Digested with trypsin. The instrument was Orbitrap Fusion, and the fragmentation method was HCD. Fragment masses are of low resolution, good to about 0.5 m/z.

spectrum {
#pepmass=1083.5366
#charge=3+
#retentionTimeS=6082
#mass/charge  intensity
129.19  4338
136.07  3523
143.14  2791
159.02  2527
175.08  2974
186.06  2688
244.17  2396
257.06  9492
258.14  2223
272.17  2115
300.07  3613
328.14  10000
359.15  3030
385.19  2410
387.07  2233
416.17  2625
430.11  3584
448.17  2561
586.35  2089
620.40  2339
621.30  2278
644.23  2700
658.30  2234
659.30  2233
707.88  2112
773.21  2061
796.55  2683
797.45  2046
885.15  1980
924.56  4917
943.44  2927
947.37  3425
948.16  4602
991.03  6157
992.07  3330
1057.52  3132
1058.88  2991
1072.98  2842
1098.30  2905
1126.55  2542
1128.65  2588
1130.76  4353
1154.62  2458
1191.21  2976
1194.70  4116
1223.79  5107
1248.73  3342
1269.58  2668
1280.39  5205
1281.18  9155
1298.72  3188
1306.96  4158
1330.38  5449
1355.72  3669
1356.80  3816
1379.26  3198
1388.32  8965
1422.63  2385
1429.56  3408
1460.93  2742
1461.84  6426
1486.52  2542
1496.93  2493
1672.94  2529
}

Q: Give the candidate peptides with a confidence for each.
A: AANAFDVDGETAAMLVSVAM[Oxidation]NDDQPIAVLKR
P(correct): 98%

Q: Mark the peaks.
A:
| m/z | ion |
|---|---|
| 328.14 | b4 |
| 257.06 | b3 |
| 991.03 | b20++ |
| 1330.38 | y25++ |
| 1280.39 | y24++ |
| 924.56 | y8 |
| 1194.70 | y22++ |
| 175.08 | y1 |
| 943.44 | y17++ |
| 143.14 | b2 |
| 796.55 | y7 |
| 416.17 | y3 |
| 1486.52 | y13 |
| 1672.94 | y15 |
| 1496.93 | y28++ |
| 1154.62 | y10 |
| 586.35 | y5 |

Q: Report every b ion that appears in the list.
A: b2, b3, b4 and b20.

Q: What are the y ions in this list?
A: y1, y3, y5, y7, y8, y10, y13, y15, y17, y22, y24, y25 and y28.

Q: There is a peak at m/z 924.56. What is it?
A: The m/z 924.56 peak is y8, meaning the last 8 residues (QPIAVLKR), charge 1+.